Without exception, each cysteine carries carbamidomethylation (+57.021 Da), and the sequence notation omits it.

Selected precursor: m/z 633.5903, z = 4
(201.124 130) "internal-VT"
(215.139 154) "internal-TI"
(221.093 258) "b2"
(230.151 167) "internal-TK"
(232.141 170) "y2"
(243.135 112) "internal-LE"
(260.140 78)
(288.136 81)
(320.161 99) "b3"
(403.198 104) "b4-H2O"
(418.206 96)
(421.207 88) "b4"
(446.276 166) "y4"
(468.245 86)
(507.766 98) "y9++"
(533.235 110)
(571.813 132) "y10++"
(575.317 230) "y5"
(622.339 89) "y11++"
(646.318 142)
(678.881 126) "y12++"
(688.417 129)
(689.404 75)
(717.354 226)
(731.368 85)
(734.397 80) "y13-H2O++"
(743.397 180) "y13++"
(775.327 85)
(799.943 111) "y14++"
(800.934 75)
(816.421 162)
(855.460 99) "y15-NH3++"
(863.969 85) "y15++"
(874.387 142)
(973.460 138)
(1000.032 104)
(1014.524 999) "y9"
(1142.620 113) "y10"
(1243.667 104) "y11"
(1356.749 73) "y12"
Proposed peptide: GYVTIDGVQLELTKPNDIETLGR, 99%
Modified residues: none; Theoretical neutral mass: 2530.3279 Da; Precursor mass error: +1.7 ppm; Explained intensity: 69%; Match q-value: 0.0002; From protein: Basic juvenile hormone-suppressible protein 2-like (LOC113516016, A0A6J1WMG8); Species: Galleria mellonella; Measured neutral mass: 2530.332 Da

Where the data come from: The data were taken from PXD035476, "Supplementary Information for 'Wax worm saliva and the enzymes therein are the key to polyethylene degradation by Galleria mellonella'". The sample was sourced from Galleria mellonella. Proteolysis: trypsin. Data were collected on Q Exactive HF.